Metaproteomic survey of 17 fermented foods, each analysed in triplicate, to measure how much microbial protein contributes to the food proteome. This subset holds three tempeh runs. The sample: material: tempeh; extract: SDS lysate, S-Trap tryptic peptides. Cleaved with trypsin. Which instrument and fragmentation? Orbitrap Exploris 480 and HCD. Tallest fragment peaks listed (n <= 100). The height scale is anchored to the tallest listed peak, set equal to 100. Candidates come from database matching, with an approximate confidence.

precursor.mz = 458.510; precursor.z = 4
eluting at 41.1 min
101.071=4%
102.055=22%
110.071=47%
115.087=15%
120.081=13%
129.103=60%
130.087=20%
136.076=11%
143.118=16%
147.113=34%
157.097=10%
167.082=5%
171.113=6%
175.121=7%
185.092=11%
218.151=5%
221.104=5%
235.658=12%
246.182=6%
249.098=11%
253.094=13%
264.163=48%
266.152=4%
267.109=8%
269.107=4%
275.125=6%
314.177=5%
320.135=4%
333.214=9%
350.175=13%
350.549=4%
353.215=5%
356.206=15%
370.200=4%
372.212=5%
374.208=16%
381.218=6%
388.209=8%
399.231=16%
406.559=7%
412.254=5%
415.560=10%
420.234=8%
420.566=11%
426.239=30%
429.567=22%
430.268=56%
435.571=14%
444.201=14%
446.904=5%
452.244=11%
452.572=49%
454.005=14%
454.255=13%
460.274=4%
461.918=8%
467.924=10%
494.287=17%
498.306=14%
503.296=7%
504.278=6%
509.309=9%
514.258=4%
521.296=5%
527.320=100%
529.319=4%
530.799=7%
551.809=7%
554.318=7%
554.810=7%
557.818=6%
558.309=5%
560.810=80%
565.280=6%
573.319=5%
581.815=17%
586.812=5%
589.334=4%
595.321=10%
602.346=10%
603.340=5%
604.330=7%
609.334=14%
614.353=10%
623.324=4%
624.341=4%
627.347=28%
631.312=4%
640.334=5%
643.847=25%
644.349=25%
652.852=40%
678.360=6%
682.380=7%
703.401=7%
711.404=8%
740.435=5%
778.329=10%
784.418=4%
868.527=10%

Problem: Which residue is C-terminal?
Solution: Lysine (K).

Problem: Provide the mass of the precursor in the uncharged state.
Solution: M = (m/z − 1.00728) × 4 = 1830.011 Da.

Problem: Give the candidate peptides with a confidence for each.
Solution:
  LREVELKHDPSPPSVK - 0.99

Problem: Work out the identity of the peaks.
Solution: Imm-E at 102.055, Imm-H at 110.071, y1-H2O at 129.103, y1-NH3 at 130.087, y1 at 147.113, internal PS-CO at 157.097, internal PS-H2O at 167.082, internal PS at 185.092, y2 at 246.182, internal HD at 253.094, y5(2+) at 264.163, b5(2+) at 314.177, y3 at 333.214, y7(2+) at 356.206, b9(3+) at 374.208, b10(3+) at 406.559, y4-H2O at 412.254, y4 at 430.268, b11(3+) at 435.571, p-H2O(4+) at 454.005, p-NH3(4+) at 454.255, b12(3+) at 467.924, b8-H2O(2+) at 494.287, b4 at 498.306, b8(2+) at 503.296, y5-H2O at 509.309, y5 at 527.320, b9-H2O(2+) at 551.809, b9(2+) at 560.810, y15(3+) at 573.319, b10(2+) at 609.334, y6 at 614.353, b5 at 627.347, b11-H2O(2+) at 643.847, b11-H2O(2+) isotope at 644.349, b11(2+) at 652.852, y7 at 711.404, b6 at 740.435, b14-H2O(2+) at 784.418, b7 at 868.527

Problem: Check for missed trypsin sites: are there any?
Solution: Missed cleavages: 2; C-terminal to R2 and K7.